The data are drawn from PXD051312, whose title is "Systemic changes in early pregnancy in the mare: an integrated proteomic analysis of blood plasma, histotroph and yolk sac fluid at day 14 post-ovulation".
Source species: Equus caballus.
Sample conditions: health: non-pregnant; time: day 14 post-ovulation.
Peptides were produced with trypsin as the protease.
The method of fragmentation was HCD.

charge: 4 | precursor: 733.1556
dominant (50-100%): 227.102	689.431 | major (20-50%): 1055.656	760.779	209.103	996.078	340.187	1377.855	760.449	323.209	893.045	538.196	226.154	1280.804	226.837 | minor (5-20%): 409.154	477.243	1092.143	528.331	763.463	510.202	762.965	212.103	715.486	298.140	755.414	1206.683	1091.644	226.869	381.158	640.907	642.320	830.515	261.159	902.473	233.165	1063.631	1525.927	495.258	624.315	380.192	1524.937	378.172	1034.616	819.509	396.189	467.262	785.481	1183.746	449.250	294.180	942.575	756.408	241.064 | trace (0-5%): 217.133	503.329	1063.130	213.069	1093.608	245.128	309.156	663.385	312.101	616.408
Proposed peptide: C(pyrocam)PAPELPGGPSVFIFPPKPKDVLKISR - 75%
Measured neutral mass: 2928.593 Da
Fragment matches: 212.103 int. PGG | 213.069 a(2)+ | 226.154 int. PK | 227.102 int. PE | 233.165 int. FI-CO | 241.064 b(2)+ | 245.128 y(2)-NH3+ | 261.159 int. FI | 298.140 int. APE | 309.156 int. PGGP | 312.101 b(3)+ | 323.209 int. PPK | 340.187 int. PEL | 381.158 a(4)+ | 396.189 int. PGGPS | 409.154 b(4)+ | 495.258 int. PGGPSV | 503.329 y(4)+ | 510.202 a(5)+ | 528.331 y(9)++ | 538.196 b(5)+ | 616.408 y(5)+ | 640.907 y(11)++ | 663.385 int. PPKPKD | 689.431 y(12)++ | 715.486 y(6)+ | 760.449 y(21)+++ | 760.779 y(21)+++ isotope | 762.965 y(13)++ | 763.463 y(13)++ isotope | 819.509 y(14)++ | 830.515 y(7)+ | 893.045 y(15)++ | 942.575 y(16)++ | 1034.616 y(18)++ | 1055.656 y(9)+ | 1063.130 y(19)++ | 1063.631 y(19)++ isotope | 1091.644 y(20)++ | 1092.143 y(20)++ isotope | 1183.746 y(10)+ | 1280.804 y(11)+ | 1377.855 y(12)+ | 1524.937 y(13)+ | 1525.927 y(13)+ isotope